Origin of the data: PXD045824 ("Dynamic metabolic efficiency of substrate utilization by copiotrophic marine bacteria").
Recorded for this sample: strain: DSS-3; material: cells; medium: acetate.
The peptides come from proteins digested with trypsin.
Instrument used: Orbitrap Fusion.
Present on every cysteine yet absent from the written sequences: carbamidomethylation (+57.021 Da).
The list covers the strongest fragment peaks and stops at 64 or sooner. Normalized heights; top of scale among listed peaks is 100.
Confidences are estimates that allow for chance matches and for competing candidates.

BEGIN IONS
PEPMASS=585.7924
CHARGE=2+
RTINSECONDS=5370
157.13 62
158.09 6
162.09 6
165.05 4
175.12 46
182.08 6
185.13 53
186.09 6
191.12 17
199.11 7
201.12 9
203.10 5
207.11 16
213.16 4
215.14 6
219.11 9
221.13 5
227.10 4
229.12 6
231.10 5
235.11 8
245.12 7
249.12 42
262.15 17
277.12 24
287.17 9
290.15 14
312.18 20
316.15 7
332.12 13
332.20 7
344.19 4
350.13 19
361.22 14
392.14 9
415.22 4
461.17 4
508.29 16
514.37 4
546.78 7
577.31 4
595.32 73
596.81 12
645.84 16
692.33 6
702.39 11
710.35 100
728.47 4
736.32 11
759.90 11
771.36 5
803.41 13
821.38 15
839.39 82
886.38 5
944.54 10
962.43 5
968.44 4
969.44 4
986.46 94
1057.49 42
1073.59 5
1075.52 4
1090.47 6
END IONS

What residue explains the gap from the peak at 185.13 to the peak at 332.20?
Delta = 147.07; match: phenylalanine (F) (residue mass 147.07).

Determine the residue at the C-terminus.
Arginine (R)

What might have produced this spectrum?
LAFEDSFVSR
Certainty: almost certain, 99%

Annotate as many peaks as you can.
157.13 -> a2, 158.09 -> y1-17, 175.12 -> y1, 185.13 -> b2, 191.12 -> internal AF-28, 207.11 -> internal SF-28, 219.11 -> internal AF, 235.11 -> internal SF, 245.12 -> y2-17, 249.12 -> internal FE-28, 262.15 -> y2, 277.12 -> internal FE, 332.12 -> internal DSF-18, 332.20 -> b3, 344.19 -> y3-17, 350.13 -> internal DSF, 361.22 -> y3, 392.14 -> internal FED, 508.29 -> y4, 577.31 -> y5-18, 595.32 -> y5, 692.33 -> y6-18, 710.35 -> y6, 821.38 -> y7-18, 839.39 -> y7, 968.44 -> y8-18, 969.44 -> y8-18 M+1, 986.46 -> y8, 1057.49 -> y9

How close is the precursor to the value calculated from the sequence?
m/z calculated: 585.7931. Resulting error: -1.2 ppm.

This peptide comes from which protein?
Microcystinase C (SPO1209, Q5LU49, Ruegeria pomeroyi), residues 23 to 32.

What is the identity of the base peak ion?
m/z 710.35 is identified as y6, representing the last 6 residues (DSFVSR), charge 1+.

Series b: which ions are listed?
b2 and b3.